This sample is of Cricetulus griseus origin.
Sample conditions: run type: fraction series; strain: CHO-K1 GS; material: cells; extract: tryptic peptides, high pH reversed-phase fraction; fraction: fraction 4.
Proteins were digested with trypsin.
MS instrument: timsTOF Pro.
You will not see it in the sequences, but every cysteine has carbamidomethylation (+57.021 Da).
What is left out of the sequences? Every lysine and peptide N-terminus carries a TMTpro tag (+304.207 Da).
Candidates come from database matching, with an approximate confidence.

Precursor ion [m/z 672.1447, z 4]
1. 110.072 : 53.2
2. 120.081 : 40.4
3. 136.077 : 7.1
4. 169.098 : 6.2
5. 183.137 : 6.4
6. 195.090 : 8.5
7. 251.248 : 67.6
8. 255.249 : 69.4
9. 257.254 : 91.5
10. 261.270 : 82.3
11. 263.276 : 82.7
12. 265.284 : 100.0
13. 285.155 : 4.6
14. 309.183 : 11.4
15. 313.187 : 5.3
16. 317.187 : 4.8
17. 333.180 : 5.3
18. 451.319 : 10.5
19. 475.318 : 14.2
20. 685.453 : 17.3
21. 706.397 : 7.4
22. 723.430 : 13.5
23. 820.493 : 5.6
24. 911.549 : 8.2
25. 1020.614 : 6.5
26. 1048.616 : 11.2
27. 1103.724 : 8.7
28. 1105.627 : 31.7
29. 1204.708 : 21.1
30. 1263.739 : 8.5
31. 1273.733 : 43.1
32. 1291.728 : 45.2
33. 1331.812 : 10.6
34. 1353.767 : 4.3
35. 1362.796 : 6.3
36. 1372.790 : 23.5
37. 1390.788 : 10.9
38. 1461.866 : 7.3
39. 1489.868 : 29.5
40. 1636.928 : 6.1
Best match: AVPLPEHGVSVVFVNLGNTK, 99%
Precursor error: -0.5 ppm
Explained intensity: 38%
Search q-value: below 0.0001
Precursor neutral mass: 2684.550 Da
Residues the ladder does not order: A1-V2, P3-L4, P5-E6, V14-L16, G17-T19
Explained peaks: 110.072 -> imm H, 1291.728 -> b10, 120.081 -> imm F, 1105.627 -> b8, 1489.868 -> b12, 1372.790 -> b11-H2O, 1204.708 -> b9, 685.453 -> b4, 475.318 -> b2, 723.430 -> y4, 1048.616 -> b7, 1390.788 -> b11, 451.319 -> y1, 1263.739 -> a10, 911.549 -> b6, 706.397 -> y4-NH3, 1461.866 -> a12, 1020.614 -> a7, 1362.796 -> a11, 1636.928 -> b13, 285.155 -> internal NLG